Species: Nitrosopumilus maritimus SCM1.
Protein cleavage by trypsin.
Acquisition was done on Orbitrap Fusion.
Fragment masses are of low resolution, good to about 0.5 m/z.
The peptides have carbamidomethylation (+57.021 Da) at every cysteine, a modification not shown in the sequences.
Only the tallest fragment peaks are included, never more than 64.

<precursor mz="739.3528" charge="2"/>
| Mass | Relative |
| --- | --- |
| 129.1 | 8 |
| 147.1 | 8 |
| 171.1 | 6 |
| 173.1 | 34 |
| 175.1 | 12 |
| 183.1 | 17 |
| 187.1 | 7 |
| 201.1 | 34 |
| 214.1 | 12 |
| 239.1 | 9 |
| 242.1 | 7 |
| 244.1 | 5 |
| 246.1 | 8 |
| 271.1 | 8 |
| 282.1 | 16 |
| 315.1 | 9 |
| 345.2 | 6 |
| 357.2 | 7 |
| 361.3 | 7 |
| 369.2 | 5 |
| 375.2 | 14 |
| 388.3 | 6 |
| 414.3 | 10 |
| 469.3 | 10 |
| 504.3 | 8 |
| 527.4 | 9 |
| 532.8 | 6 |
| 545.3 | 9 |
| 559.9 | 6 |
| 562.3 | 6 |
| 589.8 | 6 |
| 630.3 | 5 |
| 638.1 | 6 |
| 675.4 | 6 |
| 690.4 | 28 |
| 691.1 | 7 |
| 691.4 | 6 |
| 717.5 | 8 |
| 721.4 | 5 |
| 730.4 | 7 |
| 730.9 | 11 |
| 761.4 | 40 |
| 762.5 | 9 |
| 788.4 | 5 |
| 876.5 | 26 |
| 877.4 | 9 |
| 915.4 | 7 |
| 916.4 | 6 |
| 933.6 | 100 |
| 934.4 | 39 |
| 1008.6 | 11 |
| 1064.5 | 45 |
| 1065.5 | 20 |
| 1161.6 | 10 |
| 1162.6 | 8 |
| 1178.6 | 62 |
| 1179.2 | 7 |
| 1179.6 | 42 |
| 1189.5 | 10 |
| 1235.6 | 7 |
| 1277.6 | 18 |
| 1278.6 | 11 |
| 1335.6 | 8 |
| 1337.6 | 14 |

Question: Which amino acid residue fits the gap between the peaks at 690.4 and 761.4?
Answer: The gap amounts to 71.0; the matching residue is alanine (A) at residue mass 71.0.

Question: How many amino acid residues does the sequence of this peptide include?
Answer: Its length is 14 residues.

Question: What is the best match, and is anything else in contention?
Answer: VTVNMGDAGEESIR, probability 99%

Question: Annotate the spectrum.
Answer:
933.6 y9
1178.6 y11
1064.5 y10
761.4 y7
934.4 y9 iso1
173.1 a2
201.1 b2
690.4 y6
876.5 y8
1065.5 y10 iso1
1277.6 y12
183.1 b2-H2O
282.1 b3-H2O
375.2 y3
175.1 y1
1278.6 y12 iso1
1161.6 y11-NH3
414.3 b4
762.5 y7 iso1
545.3 b5
877.4 y8 iso1
527.4 b5-H2O
1162.6 y11-NH3 iso1
717.5 b7
504.3 y4
915.4 y9-H2O
357.2 y3-H2O
730.4 precursor-H2O^2+
532.8 y10^2+
589.8 y11^2+
788.4 b8

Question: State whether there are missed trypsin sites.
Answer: Zero.

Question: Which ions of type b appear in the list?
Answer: b2, b4, b5, b7 and b8.

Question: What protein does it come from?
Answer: 1,4-dihydroxy-6-naphtoate synthase (mqnD, A9A4F3), residues 240 to 253.

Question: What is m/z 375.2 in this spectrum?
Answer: Ion y3 is the peak at m/z 375.2: the last 3 residues (SIR), charge 1+.